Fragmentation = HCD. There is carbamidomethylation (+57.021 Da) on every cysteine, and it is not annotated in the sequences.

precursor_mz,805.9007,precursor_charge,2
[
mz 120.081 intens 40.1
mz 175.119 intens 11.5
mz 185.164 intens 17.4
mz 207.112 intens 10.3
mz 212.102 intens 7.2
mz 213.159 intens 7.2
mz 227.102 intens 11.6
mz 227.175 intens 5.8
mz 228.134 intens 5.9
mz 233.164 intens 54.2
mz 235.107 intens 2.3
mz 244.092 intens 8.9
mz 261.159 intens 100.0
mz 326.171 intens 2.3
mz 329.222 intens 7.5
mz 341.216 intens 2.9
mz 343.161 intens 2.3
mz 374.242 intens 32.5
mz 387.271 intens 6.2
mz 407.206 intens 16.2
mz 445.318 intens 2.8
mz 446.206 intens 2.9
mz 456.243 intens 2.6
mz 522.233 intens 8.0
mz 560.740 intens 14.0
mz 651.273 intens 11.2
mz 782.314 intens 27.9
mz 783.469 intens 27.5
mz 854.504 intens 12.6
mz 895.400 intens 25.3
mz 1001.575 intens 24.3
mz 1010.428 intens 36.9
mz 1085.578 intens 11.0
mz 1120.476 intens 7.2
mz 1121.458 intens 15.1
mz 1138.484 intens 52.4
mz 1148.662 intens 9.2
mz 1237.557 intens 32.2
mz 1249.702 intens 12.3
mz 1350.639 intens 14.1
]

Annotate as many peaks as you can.
b2 261.159, a2 233.164, y9 1138.484, imm. F 120.081, y8 1010.428, b3 374.242, y10 1237.557, y6 782.314, y7 895.400, internal-LV-CO 185.164, y3 407.206, y9-NH3 1121.458, y11 1350.639, y9-H2O++ 560.740, y1 175.119, y5 651.273, internal-QD 244.092, y4 522.233, y9-H2O 1120.476, internal-LV 213.159, internal-VQ 228.134, internal-LL 227.175, internal-LVQ 341.216, internal-LVQD 456.243, internal-VQD 343.161

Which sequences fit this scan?
1) FLLVQDIMEDTMR - very high

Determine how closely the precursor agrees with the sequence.
The mass error is +1.5 ppm, as the calculated m/z is 805.8995.

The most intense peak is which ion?
The m/z 261.159 peak is b2, meaning the first 2 residues (FL), charge 1+.

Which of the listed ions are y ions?
y1, y3, y4, y5, y6, y7, y8, y9, y10 and y11.